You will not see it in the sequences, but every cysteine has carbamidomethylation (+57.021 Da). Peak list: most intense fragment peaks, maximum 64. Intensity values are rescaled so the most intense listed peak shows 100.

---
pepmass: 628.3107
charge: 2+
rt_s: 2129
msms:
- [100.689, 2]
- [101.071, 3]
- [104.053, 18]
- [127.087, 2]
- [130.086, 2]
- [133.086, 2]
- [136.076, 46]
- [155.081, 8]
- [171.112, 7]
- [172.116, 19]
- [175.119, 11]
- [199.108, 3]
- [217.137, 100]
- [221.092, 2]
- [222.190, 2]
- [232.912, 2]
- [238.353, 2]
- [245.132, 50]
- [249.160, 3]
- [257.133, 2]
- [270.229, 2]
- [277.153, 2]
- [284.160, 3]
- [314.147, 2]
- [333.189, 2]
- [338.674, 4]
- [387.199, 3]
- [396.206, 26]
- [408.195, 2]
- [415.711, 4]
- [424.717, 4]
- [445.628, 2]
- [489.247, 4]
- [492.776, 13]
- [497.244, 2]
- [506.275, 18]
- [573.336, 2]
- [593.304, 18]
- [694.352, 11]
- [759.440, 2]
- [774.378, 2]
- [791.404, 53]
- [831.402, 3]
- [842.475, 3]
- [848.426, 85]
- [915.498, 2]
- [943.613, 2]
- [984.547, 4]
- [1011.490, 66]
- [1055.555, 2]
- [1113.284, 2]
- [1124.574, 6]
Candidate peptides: {"MLYGPTSPYAR": "99%"}
Theoretical neutral mass: 1254.6067 Da
Explained intensity: 88%
Bonds covered: 8 of 10
Peak identities: 104.053: M immonium | 127.087: int(GP-CO) | 136.076: Y immonium | 155.081: int(GP) | 171.112: int(PT-CO) | 175.119: y_1 | 199.108: int(PT) | 217.137: a_2 | 221.092: int(YG) | 245.132: b_2 | 249.160: int(LY-CO) | 277.153: int(LY) | 338.674: y_6-H2O²⁺ | 387.199: y_7-H2O²⁺ | 396.206: y_7²⁺ | 408.195: b_3 | 415.711: y_8-H2O²⁺ | 424.717: y_8²⁺ | 489.247: y_4-NH3 | 497.244: y_9-H2O²⁺ | 506.275: y_4 | 593.304: y_5 | 694.352: y_6 | 774.378: y_7-NH3 | 791.404: y_7 | 831.402: y_8-NH3 | 848.426: y_8 | 1011.490: y_9 | 1124.574: y_10

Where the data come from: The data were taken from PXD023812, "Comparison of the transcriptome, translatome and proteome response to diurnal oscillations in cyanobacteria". Source species: Synechocystis sp. PCC 6803 substr. GT-I. Enzymatic digestion was performed using trypsin. Fragmentation was carried out by HCD, with Q Exactive HF as the instrument.